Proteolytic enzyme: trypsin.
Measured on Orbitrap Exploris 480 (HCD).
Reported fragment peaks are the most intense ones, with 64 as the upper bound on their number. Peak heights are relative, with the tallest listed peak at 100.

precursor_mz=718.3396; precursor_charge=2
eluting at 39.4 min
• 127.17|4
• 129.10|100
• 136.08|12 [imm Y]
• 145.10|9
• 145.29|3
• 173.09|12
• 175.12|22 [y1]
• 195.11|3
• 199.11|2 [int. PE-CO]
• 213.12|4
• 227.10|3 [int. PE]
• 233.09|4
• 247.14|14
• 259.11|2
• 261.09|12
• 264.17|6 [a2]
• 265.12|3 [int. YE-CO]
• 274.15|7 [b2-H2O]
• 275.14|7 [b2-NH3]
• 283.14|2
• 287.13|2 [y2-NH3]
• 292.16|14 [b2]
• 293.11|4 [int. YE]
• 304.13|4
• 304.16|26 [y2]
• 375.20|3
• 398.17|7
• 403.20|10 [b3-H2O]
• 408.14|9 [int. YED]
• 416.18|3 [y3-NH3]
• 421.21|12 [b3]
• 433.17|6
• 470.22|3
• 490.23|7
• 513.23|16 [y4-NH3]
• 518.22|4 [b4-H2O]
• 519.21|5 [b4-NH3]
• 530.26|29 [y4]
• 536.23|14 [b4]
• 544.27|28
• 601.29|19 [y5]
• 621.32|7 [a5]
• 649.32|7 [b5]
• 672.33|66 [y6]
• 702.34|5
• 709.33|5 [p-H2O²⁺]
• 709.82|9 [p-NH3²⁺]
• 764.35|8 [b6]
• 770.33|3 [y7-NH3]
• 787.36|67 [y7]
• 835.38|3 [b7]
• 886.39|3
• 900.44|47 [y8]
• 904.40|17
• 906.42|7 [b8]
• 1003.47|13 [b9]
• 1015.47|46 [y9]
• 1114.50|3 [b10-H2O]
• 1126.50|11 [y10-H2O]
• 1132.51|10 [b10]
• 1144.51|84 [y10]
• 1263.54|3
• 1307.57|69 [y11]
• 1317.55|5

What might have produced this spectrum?
KYEDIDAAPEER (99%)
Probably co-isolated: TAMEVDSGTPGGADK, charge 2, m/z 718.32; its peaks: 173.09: b2, 304.13: b3, 433.17: b4, 544.27: y6, 702.34: y8, 904.40: y10